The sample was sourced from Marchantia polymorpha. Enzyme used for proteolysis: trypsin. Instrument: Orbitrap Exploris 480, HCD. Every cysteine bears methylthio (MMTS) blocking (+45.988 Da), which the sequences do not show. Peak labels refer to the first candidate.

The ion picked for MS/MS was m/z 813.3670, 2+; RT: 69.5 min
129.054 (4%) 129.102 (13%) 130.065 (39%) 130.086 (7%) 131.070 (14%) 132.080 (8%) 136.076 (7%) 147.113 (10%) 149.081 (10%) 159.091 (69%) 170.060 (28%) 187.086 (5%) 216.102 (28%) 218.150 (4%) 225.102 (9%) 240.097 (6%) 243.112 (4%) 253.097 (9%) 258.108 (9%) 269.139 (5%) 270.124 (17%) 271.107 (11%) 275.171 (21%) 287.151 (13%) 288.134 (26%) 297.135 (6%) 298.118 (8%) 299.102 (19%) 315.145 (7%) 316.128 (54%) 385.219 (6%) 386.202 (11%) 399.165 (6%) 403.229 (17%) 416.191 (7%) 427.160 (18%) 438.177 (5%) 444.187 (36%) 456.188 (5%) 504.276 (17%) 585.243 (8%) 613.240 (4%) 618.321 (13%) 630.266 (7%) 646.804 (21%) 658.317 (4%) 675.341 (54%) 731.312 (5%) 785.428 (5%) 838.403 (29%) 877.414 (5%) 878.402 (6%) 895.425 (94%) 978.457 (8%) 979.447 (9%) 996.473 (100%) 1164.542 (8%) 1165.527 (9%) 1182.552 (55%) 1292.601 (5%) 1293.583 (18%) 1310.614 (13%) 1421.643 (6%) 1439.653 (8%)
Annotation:
129.102 → y1-H2O
130.086 → y1-NH3
136.076 → immonium Y
147.113 → y1
159.091 → immonium W
218.150 → y2
240.097 → int. EQ-H2O
258.108 → int. EQ
275.171 → y3
287.151 → int. QW-CO
288.134 → a2
298.118 → b2-H2O
315.145 → int. QW
316.128 → b2
385.219 → y4-H2O
386.202 → y4-NH3
403.229 → y4
416.191 → a3
427.160 → b3-NH3
444.187 → b3
504.276 → y5
613.240 → b4-NH3
618.321 → y6
630.266 → b4
646.804 → y12-H2O 2+
658.317 → y7-NH3
675.341 → y7
731.312 → b5
838.403 → y8
877.414 → y9-H2O
878.402 → y9-NH3
895.425 → y9
978.457 → y10-H2O
979.447 → y10-NH3
996.473 → y10
1164.542 → y11-H2O
1165.527 → y11-NH3
1182.552 → y11
1292.601 → y12-H2O
1293.583 → y12-NH3
1310.614 → y12
1421.643 → y13-H2O
1439.653 → y13
Putative IDs:
1. WEQWTGYGNTQGAK: 0.99
Modified residues: none
Chemical formula: C73H100N20O23
Calculated mass: 1624.7270 Da
Cleavages seen: 13 of 13